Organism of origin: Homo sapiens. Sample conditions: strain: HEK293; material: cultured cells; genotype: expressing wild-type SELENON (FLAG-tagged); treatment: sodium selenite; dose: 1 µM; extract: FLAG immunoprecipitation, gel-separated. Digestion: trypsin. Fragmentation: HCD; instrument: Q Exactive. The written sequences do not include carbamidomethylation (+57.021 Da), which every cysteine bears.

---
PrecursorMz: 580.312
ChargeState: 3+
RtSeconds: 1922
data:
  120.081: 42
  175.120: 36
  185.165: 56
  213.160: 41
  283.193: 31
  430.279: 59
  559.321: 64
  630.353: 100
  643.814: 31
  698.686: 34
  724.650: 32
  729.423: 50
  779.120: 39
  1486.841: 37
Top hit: LVYMGFDALVAEAALR (confidence 90%)
PTMs: none | Formula: C80H127N19O22S | Theoretical neutral mass: 1737.9124 Da | Matched intensity: 69% | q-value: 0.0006 | Source protein: NEDD8 ultimate buster 1 (NUB1, Q9Y5A7) | Protein positions: 498-513
Peaks accounted for: 120.081 imm. F, 175.120 y(1), 185.165 a(2), 213.160 b(2), 430.279 y(4), 559.321 y(5), 630.353 y(6), 729.423 y(7)